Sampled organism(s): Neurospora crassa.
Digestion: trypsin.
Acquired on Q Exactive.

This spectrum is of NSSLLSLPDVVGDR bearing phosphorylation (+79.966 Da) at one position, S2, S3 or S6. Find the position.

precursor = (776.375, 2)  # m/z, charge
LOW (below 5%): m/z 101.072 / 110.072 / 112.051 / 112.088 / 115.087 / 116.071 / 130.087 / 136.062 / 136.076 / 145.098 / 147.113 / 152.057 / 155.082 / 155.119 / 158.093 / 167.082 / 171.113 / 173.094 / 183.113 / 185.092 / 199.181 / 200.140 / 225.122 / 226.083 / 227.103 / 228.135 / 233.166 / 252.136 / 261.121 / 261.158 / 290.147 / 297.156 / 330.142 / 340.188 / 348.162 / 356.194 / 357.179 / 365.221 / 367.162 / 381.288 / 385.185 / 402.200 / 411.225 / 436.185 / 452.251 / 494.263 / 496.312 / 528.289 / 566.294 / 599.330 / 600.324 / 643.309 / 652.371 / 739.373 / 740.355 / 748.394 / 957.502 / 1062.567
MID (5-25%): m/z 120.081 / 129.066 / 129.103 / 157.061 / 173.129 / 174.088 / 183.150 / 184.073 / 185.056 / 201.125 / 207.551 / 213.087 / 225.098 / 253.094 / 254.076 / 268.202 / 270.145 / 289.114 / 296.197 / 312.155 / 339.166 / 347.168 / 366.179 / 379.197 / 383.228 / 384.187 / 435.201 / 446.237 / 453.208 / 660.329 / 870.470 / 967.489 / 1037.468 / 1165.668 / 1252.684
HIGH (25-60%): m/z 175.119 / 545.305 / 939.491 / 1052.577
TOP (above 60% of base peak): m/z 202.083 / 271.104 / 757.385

Fits S6, not S3: b3 at 289.114, b4 at 402.200 and y9 at 1037.468. b2 at 202.083, b3 at 289.114 and y9 at 1037.468: consistent with S6, not with S2. Modification site S6, peptide NSSLLS[Phospho]LPDVVGDR.

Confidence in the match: high
Ion assignments:
112.088  immonium R-NH3
158.093  y1-NH3
173.129  internal SL-CO
174.088  a2
175.119  y1
183.113  internal SL-H2O
184.073  b2-H2O
185.056  b2-NH3
185.092  internal PD-CO
201.125  internal SL
202.083  b2
213.087  internal PD
261.121  a3
271.104  b3-H2O
289.114  b3
290.147  y2
312.155  internal PDV
330.142  y3-NH3
347.168  y3
379.197  y7++
384.187  b4-H2O
402.200  b4
411.225  internal PDVV
446.237  y4
545.305  y5
643.309  y6-NH3
660.329  y6
739.373  y7-H2O
740.355  y7-NH3
757.385  y7
870.470  y8
939.491  y9-H3PO4
1037.468  y9
1052.577  y10-H3PO4
1165.668  y11-H3PO4
1252.684  y12-H3PO4